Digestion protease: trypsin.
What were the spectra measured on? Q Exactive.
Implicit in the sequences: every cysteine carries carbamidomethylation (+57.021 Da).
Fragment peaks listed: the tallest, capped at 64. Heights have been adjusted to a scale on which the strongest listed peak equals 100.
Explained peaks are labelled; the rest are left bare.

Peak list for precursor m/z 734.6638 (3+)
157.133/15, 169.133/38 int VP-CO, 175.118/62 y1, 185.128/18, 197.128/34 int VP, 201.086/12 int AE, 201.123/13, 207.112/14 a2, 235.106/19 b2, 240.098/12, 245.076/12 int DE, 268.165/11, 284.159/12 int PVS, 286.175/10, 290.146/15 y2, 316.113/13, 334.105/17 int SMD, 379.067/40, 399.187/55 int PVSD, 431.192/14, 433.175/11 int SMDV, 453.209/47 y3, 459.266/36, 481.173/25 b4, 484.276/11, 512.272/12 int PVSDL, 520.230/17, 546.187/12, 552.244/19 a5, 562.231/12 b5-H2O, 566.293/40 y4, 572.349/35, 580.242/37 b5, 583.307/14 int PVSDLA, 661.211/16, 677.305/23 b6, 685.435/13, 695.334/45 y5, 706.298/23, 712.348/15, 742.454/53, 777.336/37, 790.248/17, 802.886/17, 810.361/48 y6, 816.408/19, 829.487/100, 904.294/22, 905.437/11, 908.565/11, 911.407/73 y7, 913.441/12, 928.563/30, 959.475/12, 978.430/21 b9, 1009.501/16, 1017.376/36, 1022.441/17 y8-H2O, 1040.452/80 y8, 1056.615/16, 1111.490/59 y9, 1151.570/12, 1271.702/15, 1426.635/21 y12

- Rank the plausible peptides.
  FSMDVPVSDLAETDEIYDR
How sure: good, 90%
Likely co-fragmented peptide: LATALQKLEEAEKAADESER/3 at m/z 734.71, with b2 185.128, b3 286.175, y6 706.298, y7 777.336, y8 905.437